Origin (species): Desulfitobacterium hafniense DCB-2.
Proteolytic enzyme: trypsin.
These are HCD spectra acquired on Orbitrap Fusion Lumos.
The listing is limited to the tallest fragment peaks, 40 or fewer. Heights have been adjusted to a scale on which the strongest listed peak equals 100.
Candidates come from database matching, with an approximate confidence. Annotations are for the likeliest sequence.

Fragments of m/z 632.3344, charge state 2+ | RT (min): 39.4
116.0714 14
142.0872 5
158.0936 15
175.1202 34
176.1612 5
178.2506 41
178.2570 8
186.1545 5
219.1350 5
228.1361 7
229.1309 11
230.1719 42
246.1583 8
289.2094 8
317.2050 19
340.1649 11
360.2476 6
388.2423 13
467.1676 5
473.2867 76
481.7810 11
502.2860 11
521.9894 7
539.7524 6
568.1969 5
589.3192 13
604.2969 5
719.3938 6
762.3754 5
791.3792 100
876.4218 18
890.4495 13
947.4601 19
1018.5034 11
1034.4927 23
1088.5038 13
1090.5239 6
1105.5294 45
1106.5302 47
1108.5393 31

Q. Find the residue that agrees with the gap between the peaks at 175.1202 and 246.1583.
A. That is a gap of 71.0381, so it matches alanine (A) (residue mass 71.0371).

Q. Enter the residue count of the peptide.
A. The peptide is 11 residues long.

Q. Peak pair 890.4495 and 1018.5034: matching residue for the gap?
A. For a gap of 128.0539, the match is glutamine (Q), with residue mass 128.0586.

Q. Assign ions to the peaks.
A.
- 175.1202: y1
- 246.1583: y2
- 473.2867: y4
- 762.3754: y7
- 876.4218: y9
- 947.4601: y10
- 317.2050: b1
- 388.2423: b2
- 502.2860: b4
- 589.3192: b5
- 791.3792: b7
- 890.4495: b8
- 1018.5034: b9
- 158.0936: y1-NH3
- 229.1309: y2-NH3
- 289.2094: a1
- 360.2476: a2
- 228.1361: int(VQ)
- 230.1719: tag ion

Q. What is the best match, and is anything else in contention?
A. [TMT6plex]-SAGGSSDVQAR
Confidence: 99%
Also possible: none

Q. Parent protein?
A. Uncharacterized protein (Dhaf_4416, B8FVL9), residues 47 to 57.

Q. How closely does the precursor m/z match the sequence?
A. The calculated m/z is 632.3282, so the error is +9.9 ppm.

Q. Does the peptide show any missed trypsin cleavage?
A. None were missed.

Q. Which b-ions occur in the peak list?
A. b1, b2, b4, b5, b7, b8 and b9.